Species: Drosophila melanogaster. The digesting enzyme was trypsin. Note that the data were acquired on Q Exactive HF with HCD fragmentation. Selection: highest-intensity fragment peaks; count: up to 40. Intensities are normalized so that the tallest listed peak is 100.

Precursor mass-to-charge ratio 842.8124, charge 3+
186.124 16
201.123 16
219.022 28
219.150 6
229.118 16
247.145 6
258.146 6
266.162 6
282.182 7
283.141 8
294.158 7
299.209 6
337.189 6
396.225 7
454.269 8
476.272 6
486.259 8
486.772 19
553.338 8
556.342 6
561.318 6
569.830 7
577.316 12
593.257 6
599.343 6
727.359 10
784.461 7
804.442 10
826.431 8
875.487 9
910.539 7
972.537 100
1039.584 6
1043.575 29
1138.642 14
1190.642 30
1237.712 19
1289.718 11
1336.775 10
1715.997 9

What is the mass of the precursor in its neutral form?
From (m/z − 1.00728) × 3 we get 2525.415 Da.

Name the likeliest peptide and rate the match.
VETGVLK(cam)PGTVVVFAPANITTEVK
Confidence: 0.90

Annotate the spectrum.
a2 (201.123) | int. VF-CO (219.150) | b2 (229.118) | int. VF (247.145) | int. TGV (258.146) | int. PAN (283.141) | int. LK(cam) (299.209) | y6-NH3++ (337.189) | int. PANI (396.225) | int. PGTVV (454.269) | y4 (476.272) | b5 (486.259) | y9++ (486.772) | int. PGTVVV (553.338) | b11-NH3++ (561.318) | b11++ (569.830) | y5 (577.316) | b6 (599.343) | b7 (784.461) | y7 (804.442) | y8 (875.487) | y9 (972.537) | b10 (1039.584) | y10 (1043.575) | b11 (1138.642) | y11 (1190.642) | b12 (1237.712) | y12 (1289.718) | b13 (1336.775)

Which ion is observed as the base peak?
At m/z 972.537: y9, corresponding to the last 9 residues (PANITTEVK), charge 1+.